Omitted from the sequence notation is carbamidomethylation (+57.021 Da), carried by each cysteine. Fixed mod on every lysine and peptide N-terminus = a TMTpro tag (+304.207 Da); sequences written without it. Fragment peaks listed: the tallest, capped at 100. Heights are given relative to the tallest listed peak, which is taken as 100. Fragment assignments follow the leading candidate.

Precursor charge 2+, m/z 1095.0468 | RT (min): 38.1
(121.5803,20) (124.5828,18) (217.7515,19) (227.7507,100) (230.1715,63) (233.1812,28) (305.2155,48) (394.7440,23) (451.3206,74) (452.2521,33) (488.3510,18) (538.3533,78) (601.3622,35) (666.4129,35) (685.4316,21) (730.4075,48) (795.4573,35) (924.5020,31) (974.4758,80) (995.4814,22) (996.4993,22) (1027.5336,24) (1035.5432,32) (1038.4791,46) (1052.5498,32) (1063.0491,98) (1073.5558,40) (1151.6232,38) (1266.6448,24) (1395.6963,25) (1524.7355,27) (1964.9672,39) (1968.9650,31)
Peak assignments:
| m/z | ion |
|---|---|
| 305.2155 | whole tag |
| 451.3206 | y1 |
| 452.2521 | b1 |
| 538.3533 | y2 |
| 601.3622 | b3-64 |
| 666.4129 | y3 |
| 730.4075 | b4-64 |
| 795.4573 | y4 |
| 924.5020 | y5 |
| 974.4758 | b6-64 |
| 1035.5432 | y6-17 |
| 1038.4791 | b6 |
| 1052.5498 | y6 |
| 1063.0491 | precursor-64^2 |
| 1151.6232 | y7 |
| 1266.6448 | y8 |
| 1395.6963 | y9 |
| 1524.7355 | y10 |
Plausible peptides: {"M(ox)NVEEDVQEEQSK": "confident"}
Modified residues: oxidation on M1; Molecular formula: C78[13C]14H151N19[15N]4O35S; Calculated mass: 2188.0815 Da; Precursor error: -1.1 ppm; Intensity explained: 63%; Bonds covered: 11 of 12; Protein: Nucleolar protein 14 (NOP14, P78316); Protein positions: 338-350; Observed mass: 2188.079 Da

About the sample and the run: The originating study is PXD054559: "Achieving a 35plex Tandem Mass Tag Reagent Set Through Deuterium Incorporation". This one is from Homo sapiens. Conditions of this sample: material: cells. Protease for the digest: trypsin. The data were collected using HCD fragmentation.